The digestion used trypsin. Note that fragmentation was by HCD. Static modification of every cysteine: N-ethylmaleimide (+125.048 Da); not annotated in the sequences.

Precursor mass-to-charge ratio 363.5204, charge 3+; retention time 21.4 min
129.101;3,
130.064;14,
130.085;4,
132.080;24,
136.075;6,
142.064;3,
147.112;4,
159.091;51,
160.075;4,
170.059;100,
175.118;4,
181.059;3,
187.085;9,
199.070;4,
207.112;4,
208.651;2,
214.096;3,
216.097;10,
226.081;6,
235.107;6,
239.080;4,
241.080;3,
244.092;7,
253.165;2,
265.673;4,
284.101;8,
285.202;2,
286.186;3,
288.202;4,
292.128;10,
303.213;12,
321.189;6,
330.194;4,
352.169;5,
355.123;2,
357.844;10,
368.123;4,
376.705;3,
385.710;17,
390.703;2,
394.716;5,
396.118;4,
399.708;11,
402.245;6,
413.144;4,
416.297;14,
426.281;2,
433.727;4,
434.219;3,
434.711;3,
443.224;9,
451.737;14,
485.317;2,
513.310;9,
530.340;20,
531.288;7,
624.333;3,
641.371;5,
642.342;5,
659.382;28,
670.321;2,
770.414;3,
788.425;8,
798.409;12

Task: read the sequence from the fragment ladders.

The 3+ precursor at m/z 363.5204 corresponds to a neutral mass of 1087.539 Da.

We read the y series from the C-terminus, starting from water plus a proton (19.018):
y1 147.112: +128.094 = K
y2 303.213: +156.101 = R
y3 416.297: +113.084 = L/I
y4 530.340: +114.043 = N
y5 659.382: +129.042 = E
y6 788.425: +129.043 = E
Last y -> MH+ (whole peptide): 300.12 = possibly H + Y, or N + W

Putting the steps together: (300.12 Da)EENLRK. This is not a full sequence. Leu and Ile weigh the same, so both are written L.

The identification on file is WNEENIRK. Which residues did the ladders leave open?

WN weighs 300.122, for the gap of 300.12.
Calculated mass 1087.541 Da; observed 1087.539 Da.

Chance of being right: 0.99
Fragment matches: 147.112 -> y1, 303.213 -> y2, 416.297 -> y3, 208.651 -> y3(2+), 530.340 -> y4, 265.673 -> y4(2+), 659.382 -> y5, 330.194 -> y5(2+), 788.425 -> y6, 394.716 -> y6(2+), 451.737 -> y7(2+), 129.101 -> y1-18, 130.085 -> y1-17, 285.202 -> y2-18, 286.186 -> y2-17, 513.310 -> y4-17, 641.371 -> y5-18, 321.189 -> y5-18(2+), 770.414 -> y6-18, 385.710 -> y6-18(2+), 443.224 -> y7-17(2+), 284.101 -> b2-17, 413.144 -> b3-17, 357.844 -> parent-17(3+), 216.097 -> internal-NE-28, 226.081 -> internal-NE-18, 244.092 -> internal-NE, 159.091 -> imm. W